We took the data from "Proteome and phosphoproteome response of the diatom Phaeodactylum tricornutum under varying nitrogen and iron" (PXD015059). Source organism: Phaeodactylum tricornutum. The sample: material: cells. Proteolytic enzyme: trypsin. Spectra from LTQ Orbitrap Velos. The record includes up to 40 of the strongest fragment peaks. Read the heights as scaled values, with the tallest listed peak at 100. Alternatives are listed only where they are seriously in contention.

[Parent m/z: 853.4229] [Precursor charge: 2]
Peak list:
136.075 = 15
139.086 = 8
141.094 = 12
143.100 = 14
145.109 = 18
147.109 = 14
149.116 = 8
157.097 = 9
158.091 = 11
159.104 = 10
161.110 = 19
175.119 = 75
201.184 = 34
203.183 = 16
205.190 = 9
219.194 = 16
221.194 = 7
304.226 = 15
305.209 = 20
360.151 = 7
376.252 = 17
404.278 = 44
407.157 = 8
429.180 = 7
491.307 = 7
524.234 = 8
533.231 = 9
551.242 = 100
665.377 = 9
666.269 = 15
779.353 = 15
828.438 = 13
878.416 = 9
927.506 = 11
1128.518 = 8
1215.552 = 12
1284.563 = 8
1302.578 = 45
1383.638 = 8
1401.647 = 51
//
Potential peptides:
1. (+304.21)-VSSSYVIDSSSDR (confidence 0.99)
PTMs: an iTRAQ 8-plex tag on the N-terminus
Calculated mass: 1704.8473 Da
Precursor mass error: -9.4 ppm
Explained intensity: 56%
Order not fixed by the main ion series: S9-D12
Annotated peaks:
175.119	y_1 +R
551.242	y_5
666.269	y_6 +D
779.353	y_7 +I
878.416	y_8 +V
1128.518	y_10 +SY
1215.552	y_11 +S
1302.578	y_12 +S
404.278	b_1 +(+304.21)-V
491.307	b_2 +S
665.377	b_4 +SS
828.438	b_5 +Y
927.506	b_6 +V
158.091	y_1-NH3
360.151	y_3-NH3
533.231	y_5-H2O
1284.563	y_12-H2O
136.075	imm Y